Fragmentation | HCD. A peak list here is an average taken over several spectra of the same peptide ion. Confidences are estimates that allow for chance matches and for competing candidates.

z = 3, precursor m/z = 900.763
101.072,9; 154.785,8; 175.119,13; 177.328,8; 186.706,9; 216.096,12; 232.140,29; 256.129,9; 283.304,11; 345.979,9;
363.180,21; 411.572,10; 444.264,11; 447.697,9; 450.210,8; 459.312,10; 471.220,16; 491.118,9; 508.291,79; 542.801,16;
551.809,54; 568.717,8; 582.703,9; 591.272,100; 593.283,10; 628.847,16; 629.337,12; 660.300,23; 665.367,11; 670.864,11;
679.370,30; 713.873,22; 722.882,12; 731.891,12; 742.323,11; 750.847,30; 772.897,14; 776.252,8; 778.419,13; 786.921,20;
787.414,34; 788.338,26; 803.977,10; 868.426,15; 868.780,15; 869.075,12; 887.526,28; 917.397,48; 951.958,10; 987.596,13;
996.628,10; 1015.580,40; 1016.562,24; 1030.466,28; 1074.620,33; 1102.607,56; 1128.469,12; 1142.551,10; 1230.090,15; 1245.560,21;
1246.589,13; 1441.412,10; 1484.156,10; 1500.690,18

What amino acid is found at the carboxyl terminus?
The residue is arginine (R).

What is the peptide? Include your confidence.
1. (+144.10)-TARPFGIQSPGTSQIEQS(+79.97)PMMGR (0.99)

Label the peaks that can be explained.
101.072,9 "Imm-Q"; 154.785,8 "none"; 175.119,13 "y1"; 177.328,8 "none"; 186.706,9 "none"; 216.096,12 "internal QS"; 232.140,29 "y2"; 256.129,9 "internal PGT"; 283.304,11 "none"; 345.979,9 "none";
363.180,21 "y3"; 411.572,10 "none"; 444.264,11 "b7^2"; 447.697,9 "none"; 450.210,8 "none"; 459.312,10 "none"; 471.220,16 "internal PGTSQ"; 491.118,9 "none"; 508.291,79 "b8^2"; 542.801,16 "b9-H2O^2";
551.809,54 "b9^2"; 568.717,8 "none"; 582.703,9 "none"; 591.272,100 "y5"; 593.283,10 "none"; 628.847,16 "b11^2"; 629.337,12 "none"; 660.300,23 "y6-H3PO4"; 665.367,11 "none"; 670.864,11 "b12-NH3^2";
679.370,30 "b12^2"; 713.873,22 "b13-H2O^2"; 722.882,12 "b13^2"; 731.891,12 "none"; 742.323,11 "none"; 750.847,30 "y14-H3PO4^2"; 772.897,14 "none"; 776.252,8 "none"; 778.419,13 "none"; 786.921,20 "b14^2";
787.414,34 "b14^2 13C"; 788.338,26 "none"; 803.977,10 "none"; 868.426,15 "none"; 868.780,15 "none"; 869.075,12 "none"; 887.526,28 "b7"; 917.397,48 "y8-H3PO4"; 951.958,10 "none"; 987.596,13 "a8";
996.628,10 "none"; 1015.580,40 "b8"; 1016.562,24 "none"; 1030.466,28 "none"; 1074.620,33 "a9"; 1102.607,56 "b9"; 1128.469,12 "y9"; 1142.551,10 "none"; 1230.090,15 "none"; 1245.560,21 "y11-H3PO4";
1246.589,13 "none"; 1441.412,10 "none"; 1484.156,10 "none"; 1500.690,18 "y14-H3PO4"

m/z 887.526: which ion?
m/z 887.526: b7, the first 7 residues (TARPFGI), charge 1+.

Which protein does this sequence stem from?
Synaptopodin (Synpo, Q8CC35), residues 471 to 493.